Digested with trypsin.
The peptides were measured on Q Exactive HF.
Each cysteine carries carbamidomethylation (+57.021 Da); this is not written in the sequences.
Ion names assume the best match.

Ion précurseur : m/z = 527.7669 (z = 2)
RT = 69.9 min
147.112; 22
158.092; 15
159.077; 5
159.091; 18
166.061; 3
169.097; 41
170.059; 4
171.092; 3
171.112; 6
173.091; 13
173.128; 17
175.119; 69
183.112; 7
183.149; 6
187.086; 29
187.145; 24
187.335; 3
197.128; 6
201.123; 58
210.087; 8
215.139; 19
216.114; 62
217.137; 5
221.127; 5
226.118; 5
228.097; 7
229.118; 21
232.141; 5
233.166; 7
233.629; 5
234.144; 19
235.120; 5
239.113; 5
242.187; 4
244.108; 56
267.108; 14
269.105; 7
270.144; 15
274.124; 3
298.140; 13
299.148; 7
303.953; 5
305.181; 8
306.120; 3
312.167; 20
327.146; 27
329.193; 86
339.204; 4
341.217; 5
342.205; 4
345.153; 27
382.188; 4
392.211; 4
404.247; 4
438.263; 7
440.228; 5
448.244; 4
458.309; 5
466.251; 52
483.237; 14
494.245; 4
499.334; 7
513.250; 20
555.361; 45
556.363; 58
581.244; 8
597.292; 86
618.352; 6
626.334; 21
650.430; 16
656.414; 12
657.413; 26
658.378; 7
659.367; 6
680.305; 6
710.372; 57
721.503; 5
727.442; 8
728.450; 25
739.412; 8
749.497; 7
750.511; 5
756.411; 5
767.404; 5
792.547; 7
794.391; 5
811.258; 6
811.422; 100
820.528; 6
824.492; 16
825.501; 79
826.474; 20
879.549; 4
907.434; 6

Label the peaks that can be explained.
y1 +R 175.119, y2 +G 232.141, y3 +P 329.193, y4 +H 466.251, y4++ 233.629, y5 +M 597.292, y5++ 299.148, y6 +L 710.372, y7 +T 811.422, b2 +GW 244.108, b3 +T 345.153, y1-NH3 158.092, y3-NH3 312.167, y4-H2O 448.244, y7-NH3 794.391, b3-H2O 327.146, b4-H2O 440.228, a2 216.114, int TL-CO 187.145, int TL-H2O 197.128, int TL 215.139, int HP 235.120, int MH 269.105, int LMH 382.188, int TLMH 483.237, imm(W) 159.091

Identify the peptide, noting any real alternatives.
GWTLMHPGR
Certainty: high
Alternative assignments: none found